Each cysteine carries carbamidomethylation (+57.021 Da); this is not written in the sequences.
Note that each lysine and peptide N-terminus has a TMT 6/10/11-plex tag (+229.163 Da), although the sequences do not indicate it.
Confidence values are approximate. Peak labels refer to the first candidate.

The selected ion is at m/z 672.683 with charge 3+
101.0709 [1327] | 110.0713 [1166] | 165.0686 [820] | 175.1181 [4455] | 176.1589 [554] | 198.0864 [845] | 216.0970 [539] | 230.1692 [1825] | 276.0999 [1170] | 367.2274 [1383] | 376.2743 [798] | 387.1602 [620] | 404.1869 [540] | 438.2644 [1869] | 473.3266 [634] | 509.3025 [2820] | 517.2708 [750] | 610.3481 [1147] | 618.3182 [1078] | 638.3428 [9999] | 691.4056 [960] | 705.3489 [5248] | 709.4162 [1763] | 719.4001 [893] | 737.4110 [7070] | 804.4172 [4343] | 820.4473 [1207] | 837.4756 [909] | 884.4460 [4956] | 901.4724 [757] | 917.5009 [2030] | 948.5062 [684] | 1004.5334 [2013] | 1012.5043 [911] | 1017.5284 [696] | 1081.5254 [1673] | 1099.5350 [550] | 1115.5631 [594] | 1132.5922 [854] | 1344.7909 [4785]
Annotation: b4 at 638.3428, b5 at 737.4110, y6 at 705.3489, b6 at 884.4460, y1 at 175.1181, y7 at 804.4172, b3 at 509.3025, y8 at 917.5009, y9 at 1004.5334, b2 at 438.2644, whole tag at 230.1692, a5 at 709.4162, b8-H2O at 1081.5254, b1 at 367.2274, imm(Q) at 101.0709, b6-CH4SO at 820.4473, int. M[Oxidation]Q at 276.0999, imm(H) at 110.0713, a4 at 610.3481, y5 at 618.3182, b7 at 1012.5043, b5-H2O at 719.4001, y10 at 1132.5922, int. QS-H2O at 198.0864, y4 at 517.2708, b7-CH4SO at 948.5062, y3-NH3 at 387.1602, y10-NH3 at 1115.5631, b8 at 1099.5350, y3 at 404.1869, int. QS at 216.0970
Top hit: HAAEVM[Oxidation]QSLVSTLNDR
Probability: 0.99
Formula: C81[13C]4H143N24[15N]O29S; Theoretical neutral mass: 2015.0309 Da; Share of listed intensity explained: 86%; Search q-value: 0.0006; Organism: Nematostella vectensis; Residues whose order the peaks leave open: N14-D15

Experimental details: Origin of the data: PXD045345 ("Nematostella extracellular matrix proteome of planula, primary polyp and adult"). The biological source of the sample is Nematostella vectensis. Recorded for this sample: material: decellularized mesoglea (extracellular matrix). The digest was prepared with trypsin. Data were collected on Q Exactive.